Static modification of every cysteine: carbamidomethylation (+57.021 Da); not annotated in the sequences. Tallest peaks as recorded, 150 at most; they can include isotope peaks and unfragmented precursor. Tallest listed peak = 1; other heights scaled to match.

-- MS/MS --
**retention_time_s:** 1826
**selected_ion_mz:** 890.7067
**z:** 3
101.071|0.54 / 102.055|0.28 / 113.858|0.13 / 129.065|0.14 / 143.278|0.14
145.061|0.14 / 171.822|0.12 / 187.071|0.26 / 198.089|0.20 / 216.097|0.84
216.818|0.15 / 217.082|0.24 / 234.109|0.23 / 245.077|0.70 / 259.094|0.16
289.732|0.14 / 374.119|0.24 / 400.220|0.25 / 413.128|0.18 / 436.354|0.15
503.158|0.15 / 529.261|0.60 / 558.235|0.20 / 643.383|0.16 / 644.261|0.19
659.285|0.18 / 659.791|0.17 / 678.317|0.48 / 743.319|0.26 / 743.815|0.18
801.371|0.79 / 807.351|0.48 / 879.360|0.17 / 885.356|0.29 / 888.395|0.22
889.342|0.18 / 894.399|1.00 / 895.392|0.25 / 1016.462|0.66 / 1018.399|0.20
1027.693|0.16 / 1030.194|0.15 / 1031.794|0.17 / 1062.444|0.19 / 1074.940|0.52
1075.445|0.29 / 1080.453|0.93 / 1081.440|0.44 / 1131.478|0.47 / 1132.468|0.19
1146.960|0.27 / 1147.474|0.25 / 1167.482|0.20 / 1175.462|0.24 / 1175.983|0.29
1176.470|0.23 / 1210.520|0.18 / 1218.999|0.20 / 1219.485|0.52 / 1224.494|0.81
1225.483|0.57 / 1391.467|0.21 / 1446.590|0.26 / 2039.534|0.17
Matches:
- KGDVEGSQSQDEGEGSGESERGSGSQS: 99%
PTMs: none | Formula: C100H160N34O52 | Precursor mass error: +2.3 ppm | Explained intensity: 65% | Backbone bonds with an ion: 17 of 26 | Organism: Homo sapiens
Annotated peaks: y2 = 234.109 | y7 = 678.317 | y8 = 807.351 | y9 = 894.399 | y11 = 1080.453 | y12 = 1167.482 | y13 = 1224.494 | b4 = 400.220 | b5 = 529.261 | b8 = 801.371 | b9 = 888.395 | b10 = 1016.462 | b11 = 1131.478 | b13 2+ = 659.285 | b14 = 1446.590 | b21 2+ = 1074.940 | b23 2+ = 1146.960 | b24 2+ = 1175.462 | b25 2+ = 1218.999 | y2-H2O = 216.097 | y2-NH3 = 217.082 | y11-H2O = 1062.444 | b15-H2O 2+ = 743.319 | int. GS = 145.061 | int. EG = 187.071 | int. DE = 245.077 | Imm-Q = 101.071 | Imm-E = 102.055 | b13 2+ M+1 = 659.791 | b15-H2O 2+ M+1 = 743.815 | b21 2+ M+1 = 1075.445

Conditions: The biological material was derived from Homo sapiens. Ions fragmented via HCD.